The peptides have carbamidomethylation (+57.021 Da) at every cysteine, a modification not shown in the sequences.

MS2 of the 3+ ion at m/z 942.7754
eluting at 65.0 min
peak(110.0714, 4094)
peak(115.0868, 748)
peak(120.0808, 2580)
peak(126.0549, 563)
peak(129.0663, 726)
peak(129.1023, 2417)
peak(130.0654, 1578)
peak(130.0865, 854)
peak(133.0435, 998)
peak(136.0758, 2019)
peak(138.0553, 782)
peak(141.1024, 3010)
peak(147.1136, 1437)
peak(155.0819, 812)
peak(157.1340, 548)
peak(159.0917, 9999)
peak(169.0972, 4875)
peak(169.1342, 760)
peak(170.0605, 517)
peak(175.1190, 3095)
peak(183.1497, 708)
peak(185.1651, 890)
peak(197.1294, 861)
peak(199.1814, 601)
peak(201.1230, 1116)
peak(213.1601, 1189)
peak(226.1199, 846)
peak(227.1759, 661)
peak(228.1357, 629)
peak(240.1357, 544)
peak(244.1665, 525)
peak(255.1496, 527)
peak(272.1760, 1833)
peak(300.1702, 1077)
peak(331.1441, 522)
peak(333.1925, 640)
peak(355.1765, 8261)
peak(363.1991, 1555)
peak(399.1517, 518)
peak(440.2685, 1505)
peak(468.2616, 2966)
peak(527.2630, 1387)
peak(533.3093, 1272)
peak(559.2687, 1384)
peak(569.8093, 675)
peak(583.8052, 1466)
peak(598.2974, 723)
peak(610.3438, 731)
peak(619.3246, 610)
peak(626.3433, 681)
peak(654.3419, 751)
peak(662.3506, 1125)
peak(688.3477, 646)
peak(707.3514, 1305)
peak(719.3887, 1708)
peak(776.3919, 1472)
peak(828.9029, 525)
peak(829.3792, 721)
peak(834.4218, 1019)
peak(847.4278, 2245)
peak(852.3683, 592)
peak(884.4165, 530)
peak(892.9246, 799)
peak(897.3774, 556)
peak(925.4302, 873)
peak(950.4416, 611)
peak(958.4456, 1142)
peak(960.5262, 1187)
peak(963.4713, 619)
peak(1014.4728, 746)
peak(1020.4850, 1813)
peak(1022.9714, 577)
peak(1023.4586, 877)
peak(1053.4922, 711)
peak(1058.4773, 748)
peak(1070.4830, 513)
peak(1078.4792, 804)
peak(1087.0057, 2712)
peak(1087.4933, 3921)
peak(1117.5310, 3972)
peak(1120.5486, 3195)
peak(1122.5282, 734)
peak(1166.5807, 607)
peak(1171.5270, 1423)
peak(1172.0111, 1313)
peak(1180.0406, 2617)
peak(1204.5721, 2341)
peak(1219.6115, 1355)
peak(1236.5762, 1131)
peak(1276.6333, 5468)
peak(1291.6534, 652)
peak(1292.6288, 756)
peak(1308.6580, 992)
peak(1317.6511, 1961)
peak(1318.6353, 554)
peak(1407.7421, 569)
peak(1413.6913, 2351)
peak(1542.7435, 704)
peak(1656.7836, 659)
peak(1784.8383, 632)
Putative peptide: PAWLWGAEMGANEHGVCIANEAVSTR, 0.99
PTMs: only the fixed ones | Monoisotopic mass: 2825.3014 Da | Share of listed intensity explained: 56% | Organism: Oryctolagus cuniculus | Order taken from the database: P1-A2, G10-A11, A22-V23, S24-T25
What each peak is: immonium W 159.09 | b3+ 355.18 | y12+ 1276.63 | b2+ 169.10 | immonium H 110.07 | y10+ 1120.55 | y1+ 175.12 | a2+ 141.10 | b4+ 468.26 | y21++ 1087.01 | y22++ 1180.04 | y13+ 1413.69 | y8+ 847.43 | int. WL-CO 272.18 | y3+ 363.20 | a4+ 440.27 | y7+ 776.39 | y22-NH3++ 1171.53 | y11+ 1219.61 | y13++ 707.35 | y5+ 533.31 | y9+ 960.53 | y18++ 958.45 | y23++ 1236.58 | y6+ 662.35 | int. WL 300.17 | immonium C(cam) 133.04 | y21-NH3++ 1078.48 | y17++ 892.92 | b5+ 654.34 | y20++ 1058.48 | int. GA 129.07 | y14+ 1542.74 | a5+ 626.34 | y15+ 1656.78 | y17+ 1784.84 | y19++ 1022.97 | y17-NH3++ 884.42 | y15++ 828.90

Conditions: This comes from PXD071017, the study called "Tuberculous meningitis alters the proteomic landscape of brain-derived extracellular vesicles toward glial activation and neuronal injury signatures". This sample is of Oryctolagus cuniculus origin. Recorded for this sample: material: brain-derived extracellular vesicles. Enzymatic digestion was performed using trypsin. Measurements were performed with Orbitrap Exploris 240 as the instrument.